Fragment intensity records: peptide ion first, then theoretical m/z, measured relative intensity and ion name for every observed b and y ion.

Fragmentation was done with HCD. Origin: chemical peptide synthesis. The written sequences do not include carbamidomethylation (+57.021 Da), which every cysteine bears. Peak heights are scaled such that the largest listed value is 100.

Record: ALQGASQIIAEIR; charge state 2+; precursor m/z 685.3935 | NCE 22
<pre>
593.333  100% "y11²⁺"
1057.600  52% "y10"
929.541  40% "y8"
488.283  35% "y4"
313.187  30% "b3"
601.367  29% "y5"
441.246  21% "b5"
714.451  19% "y6"
185.128  17% "b2"
417.246  16% "y3"
288.203  16% "y2"
769.420  15% "b8"
842.509  14% "y7"
175.119  13% "y1"
882.504  12% "b9"
1000.579  11% "y9"
370.208  9% "b4"
649.875  8% "y12²⁺"
656.336  8% "b7"
1185.659  8% "y11"
528.278  7% "b6"
953.541  6% "b10"
1082.584  5% "b11"
1195.668  4% "b12"
465.274  1% "y8²⁺"
500.793  1% "y9²⁺"
</pre>

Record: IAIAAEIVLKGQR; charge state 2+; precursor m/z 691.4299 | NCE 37
<pre>
1084.647  100% "y10"
1013.610  99% "y9"
185.128  87% "b2"
942.573  74% "y8"
700.446  73% "y6"
601.378  50% "y5"
813.531  48% "y7"
175.119  43% "y1"
488.294  30% "y4"
298.213  29% "b3"
360.199  27% "y3"
1197.731  27% "y11"
542.827  19% "y10²⁺"
507.309  14% "y9²⁺"
569.329  13% "b6"
369.250  13% "b4"
303.178  6% "y2"
634.888  6% "y12²⁺"
599.369  6% "y11²⁺"
1268.769  5% "y12"
</pre>

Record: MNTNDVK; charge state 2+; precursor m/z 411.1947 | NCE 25
<pre>
690.342  100% "y6"
576.299  59% "y5"
246.181  43% "y2"
147.113  36% "y1"
246.091  25% "b2"
361.208  13% "y3"
475.251  8% "y4"
</pre>

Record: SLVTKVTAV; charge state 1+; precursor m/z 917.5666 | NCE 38
<pre>
201.123  100% "b2"
300.192  30% "b3"
401.239  23% "b4"
628.403  21% "b6"
529.334  6% "b5"
729.451  3% "b7"
</pre>

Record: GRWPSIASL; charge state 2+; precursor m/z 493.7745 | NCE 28
<pre>
768.415  100% "b7"
219.134  96% "y2"
132.102  69% "y1"
697.378  59% "b6"
855.447  51% "b8"
584.294  21% "b5"
428.227  14% "b8²⁺"
384.711  11% "b7²⁺"
290.171  8% "y3"
400.209  5% "b3"
214.130  4% "b2"
349.193  4% "b6²⁺"
587.340  2% "y6"
292.651  2% "b5²⁺"
497.262  1% "b4"
</pre>

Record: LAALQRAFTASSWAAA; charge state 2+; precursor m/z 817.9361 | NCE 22
<pre>
737.894  100% "b14²⁺"
773.412  49% "b15²⁺"
702.375  37% "b13²⁺"
1043.600  26% "b10"
1217.664  25% "b12"
871.515  24% "b8"
1130.632  16% "b11"
972.562  13% "b9"
418.208  12% "y4"
232.129  12% "y3"
592.273  12% "y6"
724.446  11% "b7"
1403.743  9% "b13"
609.336  9% "b12²⁺"
505.241  8% "y5"
161.092  7% "y2"
653.409  6% "b6"
565.819  6% "b11²⁺"
663.310  6% "y7"
256.166  6% "b3"
522.303  4% "b10²⁺"
1474.780  3% "b14"
185.128  3% "b2"
369.250  3% "b4"
1266.623  3% "y12"
1138.564  2% "y11"
911.426  2% "y9"
497.308  2% "b5"
725.875  2% "y14²⁺"
690.357  1% "y13²⁺"
982.463  1% "y10"
486.785  1% "b9²⁺"
1379.707  1% "y13"
1450.744  1% "y14"
</pre>

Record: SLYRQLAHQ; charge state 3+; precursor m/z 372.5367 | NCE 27
<pre>
458.243  100% "y7²⁺"
147.076  14% "y1"
514.785  13% "y8²⁺"
284.135  10% "y2"
201.123  8% "b2"
376.712  5% "y6²⁺"
355.172  5% "y3"
468.257  2% "y4"
648.346  1% "b5"
832.468  1% "b7"
520.288  1% "b4"
596.315  1% "y5"
260.648  1% "b4²⁺"
761.430  1% "b6"
324.677  1% "b5²⁺"
234.632  1% "y4²⁺"
</pre>

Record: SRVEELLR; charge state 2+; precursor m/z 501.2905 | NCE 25
<pre>
827.462  100% "b7"
175.119  80% "y1"
601.294  63% "b5"
758.441  58% "y6"
401.287  46% "y3"
714.378  41% "b6"
472.251  36% "b4"
530.330  32% "y4"
659.372  22% "y5"
244.140  15% "b2"
414.235  7% "b7²⁺"
457.775  6% "y7²⁺"
343.209  5% "b3"
</pre>

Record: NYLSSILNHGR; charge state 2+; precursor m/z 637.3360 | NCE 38
<pre>
883.474  100% "y8"
278.114  51% "b2"
996.559  51% "y9"
596.326  39% "y5"
391.198  35% "b3"
796.442  34% "y7"
483.242  25% "y4"
709.410  17% "y6"
369.199  17% "y3"
232.140  13% "y2"
175.119  11% "y1"
442.241  5% "y8²⁺"
478.230  5% "b4"
398.725  3% "y7²⁺"
498.783  3% "y9²⁺"
298.667  2% "y5²⁺"
355.209  2% "y6²⁺"
580.315  2% "y10²⁺"
1159.622  1% "y10"
565.262  1% "b5"
678.346  1% "b6"
</pre>

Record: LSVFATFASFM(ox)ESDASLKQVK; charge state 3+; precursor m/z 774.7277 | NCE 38
<pre>
201.123  100% "b2"
502.335  56% "y4"
975.547  53% "y9"
1104.589  51% "y10"
374.240  44% "y3"
773.488  43% "y7"
147.113  43% "y1"
702.451  30% "y6"
888.515  29% "y8"
246.181  19% "y2"
615.419  16% "y5"
743.366  14% "y13²⁺"
626.316  13% "y11²⁺"
1251.625  13% "y11"
1485.725  12% "y13"
1398.693  12% "y12"
699.850  11% "y12²⁺"
</pre>

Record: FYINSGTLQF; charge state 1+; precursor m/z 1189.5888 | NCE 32
<pre>
311.139  100% "b2"
424.223  34% "b3"
294.145  33% "y2"
625.298  19% "b5"
538.266  16% "b4"
783.367  16% "b7"
896.451  9% "b8"
407.229  7% "y3"
</pre>